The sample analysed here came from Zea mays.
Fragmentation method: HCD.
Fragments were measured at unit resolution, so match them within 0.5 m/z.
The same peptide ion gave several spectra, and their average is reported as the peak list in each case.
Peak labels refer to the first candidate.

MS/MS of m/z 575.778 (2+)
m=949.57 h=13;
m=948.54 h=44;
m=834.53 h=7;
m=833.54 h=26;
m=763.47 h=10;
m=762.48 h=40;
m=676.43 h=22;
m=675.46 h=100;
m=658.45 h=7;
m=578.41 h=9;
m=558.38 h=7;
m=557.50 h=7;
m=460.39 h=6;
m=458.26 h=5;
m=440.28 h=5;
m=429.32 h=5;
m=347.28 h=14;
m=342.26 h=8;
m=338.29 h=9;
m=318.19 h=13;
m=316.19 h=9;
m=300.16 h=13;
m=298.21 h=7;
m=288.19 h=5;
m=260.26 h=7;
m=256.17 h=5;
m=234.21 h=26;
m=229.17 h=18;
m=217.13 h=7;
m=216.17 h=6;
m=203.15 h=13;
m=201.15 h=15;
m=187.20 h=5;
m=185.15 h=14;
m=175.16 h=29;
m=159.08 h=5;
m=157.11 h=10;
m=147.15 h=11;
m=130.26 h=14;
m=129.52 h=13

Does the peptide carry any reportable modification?
Modifications to report: none.

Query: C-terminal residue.
Residue: arginine (R).

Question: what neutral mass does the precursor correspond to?
Taking the proton mass 1.00728 off the m/z and then multiplying by 2 gives 1149.541 Da.

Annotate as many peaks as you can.
y5 = 578.41, y6 +P = 675.46, y6^2 = 338.29, y7 +S = 762.48, y8 +A = 833.54, y9 +D = 948.54, b2 +TT = 203.15, b3 +D = 318.19, y1-H2O = 157.11, y6-NH3 = 658.45, b2-H2O = 185.15, b3-H2O = 300.16, b5-H2O = 458.26, y1 or a2 = 175.16, y6 isotope = 676.43, y7 isotope = 763.47, y8 isotope = 834.53, y9 isotope = 949.57

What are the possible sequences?
TTDASPGAFQR (confidence 99%)

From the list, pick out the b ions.
b2 and b3.